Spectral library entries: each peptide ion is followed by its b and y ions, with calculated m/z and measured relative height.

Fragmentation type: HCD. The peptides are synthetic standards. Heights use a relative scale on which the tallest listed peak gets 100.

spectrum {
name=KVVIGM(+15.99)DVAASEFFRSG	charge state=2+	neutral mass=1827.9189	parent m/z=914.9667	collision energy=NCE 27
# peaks
228.171|8.7 (b2)
327.239|27.0 (b3)
440.323|24.2 (b4)
497.345|9.0 (b5)
613.309|100.0 (y5)
644.380|4.7 (b6)
742.352|7.9 (y6)
759.407|10.3 (b7)
801.385|11.6 (y15^2)
829.384|13.0 (y7)
833.935|8.3 (b15^2)
877.451|9.5 (b16^2)
900.421|21.1 (y8)
929.512|7.2 (b9)
971.458|28.5 (y9)
1070.526|17.7 (y10)
1185.553|13.0 (y11)
1332.589|7.4 (y12)
1389.610|30.2 (y13)
1502.694|9.4 (y14)
}

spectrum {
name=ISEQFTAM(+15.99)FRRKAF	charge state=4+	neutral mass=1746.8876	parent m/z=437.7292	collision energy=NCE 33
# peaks
166.086|12.5 (y1)
183.113|6.5 (y3^2)
201.123|13.4 (b2)
237.123|1.5 (y2)
330.166|4.6 (b3)
339.214|1.9 (y5^2)
348.192|1.9 (y8^3)
365.218|2.9 (y3)
381.875|3.3 (y9^3)
412.748|6.1 (y6^2)
430.897|1.5 (y10^3)
458.225|12.7 (b4)
461.899|7.6 (b11^3)
486.266|12.0 (y7^2)
504.598|1.4 (b12^3)
521.319|2.4 (y4)
521.784|65.6 (y8^2)
528.277|2.0 (b13^3)
572.308|100.0 (y9^2)
645.842|49.8 (y10^2)
692.346|10.1 (b11^2)
709.872|33.9 (y11^2)
774.393|1.1 (y12^2)
}

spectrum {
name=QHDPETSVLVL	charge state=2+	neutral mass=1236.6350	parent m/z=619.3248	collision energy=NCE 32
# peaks
132.102|20.6 (y1)
231.170|45.9 (y2)
266.125|7.6 (b2)
354.651|2.7 (b6^2)
381.152|16.3 (b3)
398.167|15.9 (b7^2)
447.701|14.2 (b8^2)
504.243|7.7 (b9^2)
708.295|9.1 (b6)
795.327|41.7 (b7)
894.395|100.0 (b8)
1007.479|75.8 (b9)
1106.548|4.4 (b10)
}

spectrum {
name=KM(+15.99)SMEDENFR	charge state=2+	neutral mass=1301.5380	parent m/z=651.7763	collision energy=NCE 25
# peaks
175.119|11.6 (y1)
276.138|36.8 (b2)
322.187|4.4 (y2)
363.170|4.4 (b3)
436.230|10.7 (y3)
494.210|4.4 (b4)
565.273|43.3 (y4)
587.729|38.2 (y9^2)
623.253|8.4 (b5)
680.300|19.5 (y5)
738.280|26.4 (b6)
809.342|20.3 (y6)
940.383|21.4 (y7)
1027.415|100.0 (y8)
1174.450|65.9 (y9)
}

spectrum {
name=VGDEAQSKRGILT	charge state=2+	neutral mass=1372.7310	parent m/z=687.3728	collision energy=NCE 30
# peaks
120.066|3.4 (y1)
157.097|9.0 (b2)
233.150|18.3 (y2)
272.124|29.5 (b3)
401.167|19.7 (b4)
403.255|0.7 (y4)
408.198|0.6 (b8^2)
451.775|3.9 (y8^2)
472.204|14.5 (b5)
486.249|5.4 (b9^2)
487.293|22.1 (y9^2)
514.760|6.5 (b10^2)
551.814|62.9 (y10^2)
559.356|18.7 (y5)
571.302|62.1 (b11^2)
600.262|7.9 (b6)
609.328|29.1 (y11^2)
627.844|100.0 (b12^2)
637.839|66.6 (y12^2)
774.483|39.8 (y7)
815.389|2.1 (b8)
902.542|31.6 (y8)
971.490|4.6 (b9)
973.579|24.7 (y9)
1028.512|1.1 (b10)
1102.621|4.2 (y10)
1141.596|8.4 (b11)
1217.648|3.9 (y11)
1254.680|1.0 (b12)
1274.670|4.7 (y12)
}

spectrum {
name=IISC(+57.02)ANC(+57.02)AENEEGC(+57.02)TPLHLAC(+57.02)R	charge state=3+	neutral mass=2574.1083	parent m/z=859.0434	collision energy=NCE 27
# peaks
175.119|1.7 (y1)
227.175|15.9 (b2)
314.207|2.7 (b3)
406.187|3.1 (y3)
433.737|2.1 (y7^2)
519.271|5.9 (y4)
592.787|1.9 (y10^2)
656.330|2.8 (y5)
657.308|6.2 (y11^2)
721.829|2.8 (y12^2)
778.851|10.3 (y13^2)
843.372|12.9 (y14^2)
866.466|8.2 (y7)
878.891|17.8 (y15^2)
958.906|18.5 (y16^2)
1015.927|28.0 (y17^2)
1051.446|19.8 (y18^2)
1127.545|2.4 (y9)
1131.461|14.8 (y19^2)
1174.977|100.0 (y20^2)
1231.519|7.3 (y21^2)
}

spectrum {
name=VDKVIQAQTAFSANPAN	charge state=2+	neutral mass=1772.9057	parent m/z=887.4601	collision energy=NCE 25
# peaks
133.061|2.0 (y1)
204.098|2.5 (y2)
301.151|100.0 (y3)
343.198|3.6 (b3)
415.194|15.9 (y4)
442.266|8.6 (b4)
486.231|2.7 (y5)
555.350|13.1 (b5)
573.263|7.9 (y6)
601.332|1.9 (b11^2)
644.848|1.8 (b12^2)
683.409|12.9 (b6)
720.331|12.2 (y7)
737.388|12.9 (b14^2)
754.446|11.1 (b7)
785.915|9.1 (b15^2)
791.368|6.0 (y8)
821.433|7.3 (b16^2)
882.504|12.6 (b8)
892.416|5.8 (y9)
983.552|7.5 (b9)
1020.474|3.1 (y10)
1054.589|10.7 (b10)
1091.512|3.1 (y11)
1201.658|15.6 (b11)
1219.570|4.1 (y12)
1288.690|5.3 (b12)
1359.727|8.9 (b13)
1473.770|38.0 (b14)
}